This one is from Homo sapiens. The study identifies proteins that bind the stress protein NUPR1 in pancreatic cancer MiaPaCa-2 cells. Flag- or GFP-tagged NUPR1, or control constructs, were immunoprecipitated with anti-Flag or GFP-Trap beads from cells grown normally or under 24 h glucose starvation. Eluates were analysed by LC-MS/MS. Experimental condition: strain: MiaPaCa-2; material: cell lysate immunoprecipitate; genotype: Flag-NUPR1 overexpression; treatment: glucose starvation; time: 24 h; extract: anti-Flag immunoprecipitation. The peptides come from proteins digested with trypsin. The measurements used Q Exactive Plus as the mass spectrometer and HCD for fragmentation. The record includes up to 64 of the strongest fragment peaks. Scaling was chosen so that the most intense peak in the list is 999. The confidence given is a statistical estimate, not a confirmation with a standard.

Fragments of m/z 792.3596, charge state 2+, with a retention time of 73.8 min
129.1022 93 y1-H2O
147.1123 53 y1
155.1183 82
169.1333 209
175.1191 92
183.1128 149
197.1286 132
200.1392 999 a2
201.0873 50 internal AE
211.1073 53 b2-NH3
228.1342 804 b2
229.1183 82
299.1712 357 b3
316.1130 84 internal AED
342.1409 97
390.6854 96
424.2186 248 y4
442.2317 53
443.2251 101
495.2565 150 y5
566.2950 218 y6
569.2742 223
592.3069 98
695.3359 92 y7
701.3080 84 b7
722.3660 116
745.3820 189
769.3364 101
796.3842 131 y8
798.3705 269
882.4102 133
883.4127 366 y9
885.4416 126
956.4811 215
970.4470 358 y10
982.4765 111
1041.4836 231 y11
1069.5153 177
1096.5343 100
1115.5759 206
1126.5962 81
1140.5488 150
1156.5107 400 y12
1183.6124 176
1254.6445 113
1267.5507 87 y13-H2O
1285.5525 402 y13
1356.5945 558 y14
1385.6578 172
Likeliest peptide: NLAEDASSTEAAGGYK, 99%
PTMs: none
Elemental formula: C65H102N18O28
Monoisotopic mass: 1582.7111 Da
Matched intensity: 60%
From protein: Rho guanine nucleotide exchange factor 11 (ARHGEF11, O15085)
Protein positions: 1306-1321
Species: Homo sapiens
Measured neutral mass: 1582.705 Da
Order not shown by the fragments: N1-L2, G13-Y15